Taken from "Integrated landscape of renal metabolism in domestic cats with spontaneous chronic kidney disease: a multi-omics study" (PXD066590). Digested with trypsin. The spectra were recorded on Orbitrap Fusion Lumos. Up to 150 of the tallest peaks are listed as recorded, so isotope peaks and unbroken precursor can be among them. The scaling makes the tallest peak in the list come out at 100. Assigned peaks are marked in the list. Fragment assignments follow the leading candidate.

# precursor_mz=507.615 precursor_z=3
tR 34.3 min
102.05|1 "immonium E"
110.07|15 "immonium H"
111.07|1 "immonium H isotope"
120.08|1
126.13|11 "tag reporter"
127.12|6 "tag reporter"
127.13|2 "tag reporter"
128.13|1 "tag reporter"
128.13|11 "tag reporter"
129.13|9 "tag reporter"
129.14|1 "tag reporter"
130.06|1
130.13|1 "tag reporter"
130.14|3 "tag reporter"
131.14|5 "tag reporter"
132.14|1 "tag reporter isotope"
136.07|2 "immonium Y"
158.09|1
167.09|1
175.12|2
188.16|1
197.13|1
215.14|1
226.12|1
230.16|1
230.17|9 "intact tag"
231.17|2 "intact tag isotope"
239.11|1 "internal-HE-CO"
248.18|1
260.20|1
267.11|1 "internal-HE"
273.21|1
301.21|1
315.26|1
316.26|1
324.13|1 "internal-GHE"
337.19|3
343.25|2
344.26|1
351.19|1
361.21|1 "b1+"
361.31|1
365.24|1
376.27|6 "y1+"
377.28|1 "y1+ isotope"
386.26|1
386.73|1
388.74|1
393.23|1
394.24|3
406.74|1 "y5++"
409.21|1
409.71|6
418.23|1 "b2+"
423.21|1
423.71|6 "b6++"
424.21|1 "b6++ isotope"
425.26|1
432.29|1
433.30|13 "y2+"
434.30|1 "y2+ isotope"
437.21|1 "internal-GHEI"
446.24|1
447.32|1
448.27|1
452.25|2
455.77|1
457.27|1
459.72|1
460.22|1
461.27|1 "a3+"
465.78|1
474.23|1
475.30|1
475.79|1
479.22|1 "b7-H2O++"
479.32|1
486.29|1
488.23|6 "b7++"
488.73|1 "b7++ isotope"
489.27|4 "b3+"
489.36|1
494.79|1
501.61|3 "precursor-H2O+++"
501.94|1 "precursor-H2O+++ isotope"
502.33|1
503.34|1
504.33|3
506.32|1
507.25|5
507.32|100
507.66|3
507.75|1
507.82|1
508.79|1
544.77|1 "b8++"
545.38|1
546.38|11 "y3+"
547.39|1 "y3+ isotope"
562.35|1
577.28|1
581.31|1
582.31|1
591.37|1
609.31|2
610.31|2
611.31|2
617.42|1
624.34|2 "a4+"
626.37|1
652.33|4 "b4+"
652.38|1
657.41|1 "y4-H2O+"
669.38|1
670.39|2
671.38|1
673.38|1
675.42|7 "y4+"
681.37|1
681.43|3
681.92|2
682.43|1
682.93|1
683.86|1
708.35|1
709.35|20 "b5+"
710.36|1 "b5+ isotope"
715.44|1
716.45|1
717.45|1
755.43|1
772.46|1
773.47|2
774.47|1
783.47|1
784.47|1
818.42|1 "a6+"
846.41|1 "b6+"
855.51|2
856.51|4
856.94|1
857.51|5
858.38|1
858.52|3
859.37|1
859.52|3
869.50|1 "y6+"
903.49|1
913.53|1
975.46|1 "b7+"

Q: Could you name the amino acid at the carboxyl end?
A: Lysine, K.

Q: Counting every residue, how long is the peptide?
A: 10 residues in total.

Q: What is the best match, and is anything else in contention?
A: {"(+229.16)-MGAYGHEIGK(+229.16)": "firm, 99%"}

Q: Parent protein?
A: Kynureninase (KYNU, A0ABI7Z8V6), residues 97 to 106.

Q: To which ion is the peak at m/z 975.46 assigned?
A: Identity of m/z 975.46: b7+ - the first 7 residues (MGAYGHE), charge 1+.

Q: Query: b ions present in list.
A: b1, b2, b3, b4, b5, b6, b7 and b8.